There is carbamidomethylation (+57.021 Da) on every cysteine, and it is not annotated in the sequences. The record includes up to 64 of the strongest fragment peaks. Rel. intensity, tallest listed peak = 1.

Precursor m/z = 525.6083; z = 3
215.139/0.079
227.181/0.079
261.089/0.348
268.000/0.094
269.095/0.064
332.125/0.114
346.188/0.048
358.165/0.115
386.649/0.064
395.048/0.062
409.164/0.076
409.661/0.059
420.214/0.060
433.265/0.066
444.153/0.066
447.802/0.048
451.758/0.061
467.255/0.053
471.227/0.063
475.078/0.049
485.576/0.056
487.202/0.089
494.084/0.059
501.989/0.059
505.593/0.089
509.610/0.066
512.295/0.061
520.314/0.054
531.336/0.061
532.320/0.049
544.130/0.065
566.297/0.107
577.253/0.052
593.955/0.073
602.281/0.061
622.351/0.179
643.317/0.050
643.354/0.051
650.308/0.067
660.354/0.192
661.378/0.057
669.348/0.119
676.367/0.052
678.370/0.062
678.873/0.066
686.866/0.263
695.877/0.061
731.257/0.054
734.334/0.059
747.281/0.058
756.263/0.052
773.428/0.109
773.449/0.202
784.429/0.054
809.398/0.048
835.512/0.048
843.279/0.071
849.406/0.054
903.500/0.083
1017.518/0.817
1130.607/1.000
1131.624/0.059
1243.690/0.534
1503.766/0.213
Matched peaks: 773.45 (y6), 451.76 (y7++ +E), 1017.52 (y8 +D), 1130.61 (y9 +I), 1243.69 (y10 +I), 622.35 (y10++), 686.87 (y11++ +E), 1503.77 (y12 +M), 332.13 (b3 +AME), 643.35 (y5-NH3), 261.09 (int ME), 487.20 (int DELE)
Proposed peptide: AMEIIDELEVEKR
Confidence in the match: 99%
Not ruled out: none in contention
Formula: C67H115N17O24S
Precursor mass error: +0.6 ppm
Explained intensity: 52%
Cleavages seen: 7 of 12
Protein: Anthranilate synthase component 1 (trpE, A0A0H3C9J6)
Species: Caulobacter vibrioides

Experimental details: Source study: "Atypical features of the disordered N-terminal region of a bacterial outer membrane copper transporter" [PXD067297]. The sample comes from Caulobacter vibrioides NA1000. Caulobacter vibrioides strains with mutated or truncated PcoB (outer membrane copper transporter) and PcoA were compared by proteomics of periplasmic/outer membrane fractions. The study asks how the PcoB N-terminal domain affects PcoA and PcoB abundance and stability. Conditions of this sample: strain: NA1000; medium: PYE. The sample was digested using trypsin. These spectra were measured on timsTOF Pro.